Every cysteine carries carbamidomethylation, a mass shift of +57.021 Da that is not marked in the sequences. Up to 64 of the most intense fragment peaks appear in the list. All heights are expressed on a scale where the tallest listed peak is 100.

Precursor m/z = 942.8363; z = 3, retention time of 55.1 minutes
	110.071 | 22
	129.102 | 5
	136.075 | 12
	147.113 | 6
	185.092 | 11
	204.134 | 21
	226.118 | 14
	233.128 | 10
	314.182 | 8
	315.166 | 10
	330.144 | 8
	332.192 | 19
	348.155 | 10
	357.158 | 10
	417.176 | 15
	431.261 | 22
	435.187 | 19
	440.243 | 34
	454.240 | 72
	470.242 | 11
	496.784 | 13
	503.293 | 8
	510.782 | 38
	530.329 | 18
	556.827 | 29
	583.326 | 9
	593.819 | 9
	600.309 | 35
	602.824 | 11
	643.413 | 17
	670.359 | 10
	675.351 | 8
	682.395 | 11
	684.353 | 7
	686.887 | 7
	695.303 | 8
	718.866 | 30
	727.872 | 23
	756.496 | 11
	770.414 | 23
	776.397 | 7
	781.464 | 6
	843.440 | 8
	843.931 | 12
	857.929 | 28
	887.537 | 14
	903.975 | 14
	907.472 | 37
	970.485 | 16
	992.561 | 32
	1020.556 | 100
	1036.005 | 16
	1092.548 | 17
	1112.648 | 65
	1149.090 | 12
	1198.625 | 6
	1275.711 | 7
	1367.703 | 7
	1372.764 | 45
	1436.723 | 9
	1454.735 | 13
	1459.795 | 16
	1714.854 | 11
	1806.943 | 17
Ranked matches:
- TLNRN(deam)GLHLPSYSPYPQMIIVVQGK: 0.95
Modified residues: deamidation on N5
Elemental formula: C128H204N34O36S
Organism: Glycine max
Precursor neutral mass: 2825.487 Da
Order not fixed by the main ion series: T1-N5, G6-L7, P10-S11, P16-Q17
Matched peaks:
	110.071 | 22 = H immonium
	129.102 | 5 = y1-H2O+
	136.075 | 12 = Y immonium
	147.113 | 6 = y1+
	185.092 | 11 = internal-PS
	204.134 | 21 = y2+
	226.118 | 14 = internal-PQ
	233.128 | 10 = unassigned
	314.182 | 8 = y3-H2O+
	315.166 | 10 = y3-NH3+
	330.144 | 8 = internal-PSY-H2O
	332.192 | 19 = y3+
	348.155 | 10 = internal-PSY
	357.158 | 10 = internal-PQM
	417.176 | 15 = unassigned
	431.261 | 22 = y4+
	435.187 | 19 = internal-PSYS
	440.243 | 34 = unassigned
	454.240 | 72 = b8++
	470.242 | 11 = internal-PQMI
	496.784 | 13 = unassigned
	503.293 | 8 = unassigned
	510.782 | 38 = b9++
	530.329 | 18 = y5+
	556.827 | 29 = y10++
	583.326 | 9 = internal-PQMII
	593.819 | 9 = b11-H2O++
	600.309 | 35 = b5+
	602.824 | 11 = b11++
	643.413 | 17 = y6+
	670.359 | 10 = unassigned
	675.351 | 8 = b12-H2O++
	682.395 | 11 = internal-PQMIIV
	684.353 | 7 = b12++
	686.887 | 7 = y12++
	695.303 | 8 = internal-PSYSPY
	718.866 | 30 = b13-H2O++
	727.872 | 23 = b13++
	756.496 | 11 = y7+
	770.414 | 23 = b7+
	776.397 | 7 = b14++
	781.464 | 6 = unassigned
	843.440 | 8 = unassigned
	843.931 | 12 = unassigned
	857.929 | 28 = b15++
	887.537 | 14 = y8+
	903.975 | 14 = y16++
	907.472 | 37 = b8+
	970.485 | 16 = b17++
	992.561 | 32 = a9+
	1020.556 | 100 = b9+
	1036.005 | 16 = b18++
	1092.548 | 17 = b19++
	1112.648 | 65 = y10+
	1149.090 | 12 = b20++
	1198.625 | 6 = b21++
	1275.711 | 7 = y11+
	1367.703 | 7 = b12+
	1372.764 | 45 = y12+
	1436.723 | 9 = b13-H2O+
	1454.735 | 13 = b13+
	1459.795 | 16 = y13+
	1714.854 | 11 = b15+
	1806.943 | 17 = y16+

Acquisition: Experimental condition: organism: Glycine max; material: soybean protein isolate; extract: alkaline extraction, acid precipitation, soluble at pH 7.2, ultrafiltration 3 kDa. Proteins were digested with trypsin. Acquisition details: instrument Orbitrap Exploris 480, fragmentation HCD.